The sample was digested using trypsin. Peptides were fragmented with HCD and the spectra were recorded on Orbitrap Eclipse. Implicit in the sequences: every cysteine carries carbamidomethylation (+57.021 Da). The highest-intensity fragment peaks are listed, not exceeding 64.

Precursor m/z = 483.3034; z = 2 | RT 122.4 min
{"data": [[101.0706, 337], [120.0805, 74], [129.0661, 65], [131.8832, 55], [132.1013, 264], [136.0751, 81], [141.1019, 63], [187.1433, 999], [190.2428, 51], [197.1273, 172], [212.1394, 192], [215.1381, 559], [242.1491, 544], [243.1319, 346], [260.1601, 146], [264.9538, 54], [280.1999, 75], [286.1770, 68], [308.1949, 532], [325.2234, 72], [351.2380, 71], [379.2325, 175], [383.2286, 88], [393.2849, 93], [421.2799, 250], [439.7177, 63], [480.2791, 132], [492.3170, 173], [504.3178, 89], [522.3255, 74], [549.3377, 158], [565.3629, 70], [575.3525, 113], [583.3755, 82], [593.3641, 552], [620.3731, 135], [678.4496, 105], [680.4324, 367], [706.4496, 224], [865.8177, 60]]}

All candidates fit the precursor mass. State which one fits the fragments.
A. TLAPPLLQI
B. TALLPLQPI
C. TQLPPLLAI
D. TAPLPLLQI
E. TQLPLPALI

It's A: TLAPPLLQI.

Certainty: confident, 99%
Matched peaks:
ion	m/z
a2	187.1433
b2	215.1381
b6	593.3641
y2-18	242.1491
internal PPL	308.1949
y6	680.4324
y2-17	243.1319
Imm-Q	101.0706
y1	132.1013
internal PPLL	421.2799
b7	706.4496
internal LAPP	379.2325
b2-18	197.1273
internal PPLLQ	549.3377
y2	260.1601
b5	480.2791
b6-18	575.3525
a7	678.4496
b4	383.2286
y5	583.3755
b3	286.1770